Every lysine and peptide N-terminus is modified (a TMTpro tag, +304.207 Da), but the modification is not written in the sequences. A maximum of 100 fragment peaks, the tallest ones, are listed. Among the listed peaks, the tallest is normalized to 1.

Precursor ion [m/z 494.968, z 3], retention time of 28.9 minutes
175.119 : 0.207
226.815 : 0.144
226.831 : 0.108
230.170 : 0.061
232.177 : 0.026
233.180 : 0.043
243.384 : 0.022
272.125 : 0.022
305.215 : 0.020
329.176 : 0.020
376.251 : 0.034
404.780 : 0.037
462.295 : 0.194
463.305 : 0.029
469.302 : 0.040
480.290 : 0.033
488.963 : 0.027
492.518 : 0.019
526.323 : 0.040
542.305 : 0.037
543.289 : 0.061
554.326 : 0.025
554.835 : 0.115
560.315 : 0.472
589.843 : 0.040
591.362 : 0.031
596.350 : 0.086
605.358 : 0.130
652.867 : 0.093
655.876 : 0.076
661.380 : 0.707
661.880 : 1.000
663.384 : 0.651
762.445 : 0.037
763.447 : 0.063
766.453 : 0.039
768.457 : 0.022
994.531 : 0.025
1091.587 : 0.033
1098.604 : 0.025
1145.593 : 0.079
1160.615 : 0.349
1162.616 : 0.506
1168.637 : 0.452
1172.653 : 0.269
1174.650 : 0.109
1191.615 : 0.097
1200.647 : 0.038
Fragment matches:
- y1, 175.119
- y5, 560.315
- y7²⁺, 554.326
- b1, 376.251
- b2²⁺, 404.780
- b3²⁺, 462.295
- b4²⁺, 526.323
- b5²⁺, 554.835
- b6²⁺, 605.358
- y5-H2O, 542.305
- y5-NH3, 543.289
- b6-H2O²⁺, 596.350
- prec-H2O³⁺, 488.963
- intact tag, 305.215
Sequence: AKDQGTVR (0.99)
PTMs: only the fixed ones; Molecular formula: C51[13C]14H113N15[15N]4O19; Matched intensity: 22%; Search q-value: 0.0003; Protein: 1,4-dihydroxy-2-naphthoyl-CoA synthase (menB, Q6MHP8); Precursor neutral mass: 1481.882 Da

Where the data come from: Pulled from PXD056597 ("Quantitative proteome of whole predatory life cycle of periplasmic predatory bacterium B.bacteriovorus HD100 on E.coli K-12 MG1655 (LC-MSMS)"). The specimen is from Bdellovibrio bacteriovorus HD100. Sample conditions: strain: HD100 and K-12 MG1655; material: cell pellet; genotype: wild type; medium: Ca/HEPES buffer. Digestion of the proteins employed trypsin. The experiment used Orbitrap Fusion Lumos as its mass spectrometer.